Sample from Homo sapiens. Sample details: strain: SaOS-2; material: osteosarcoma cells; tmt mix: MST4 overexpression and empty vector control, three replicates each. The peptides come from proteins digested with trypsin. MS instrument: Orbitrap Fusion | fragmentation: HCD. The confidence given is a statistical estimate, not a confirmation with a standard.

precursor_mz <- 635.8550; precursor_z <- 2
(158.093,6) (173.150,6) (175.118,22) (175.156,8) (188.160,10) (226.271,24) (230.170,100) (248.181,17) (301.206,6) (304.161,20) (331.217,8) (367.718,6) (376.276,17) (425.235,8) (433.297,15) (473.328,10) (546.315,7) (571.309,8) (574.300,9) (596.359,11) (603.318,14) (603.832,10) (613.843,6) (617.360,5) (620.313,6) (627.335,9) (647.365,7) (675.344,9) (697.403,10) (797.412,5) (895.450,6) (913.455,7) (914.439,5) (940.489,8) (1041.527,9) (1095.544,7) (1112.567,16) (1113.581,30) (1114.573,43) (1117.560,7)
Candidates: {"(+229.16)-TNETYGK(+229.16)": "high, 98%"}
Modified residues: a TMT 6/10/11-plex tag on the N-terminus and a TMT 6/10/11-plex tag on K7; Share of listed intensity explained: 39%; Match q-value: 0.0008; Order taken from the database: N2-E3
Explained peaks:
intact tag: 230.170
b1: 331.217
y1: 376.276
y2: 433.297
a3: 546.315
b3: 574.300
y3: 596.359
parent-NH3++: 627.335
b4: 675.344
y4: 697.403
b6: 895.450
y6: 940.489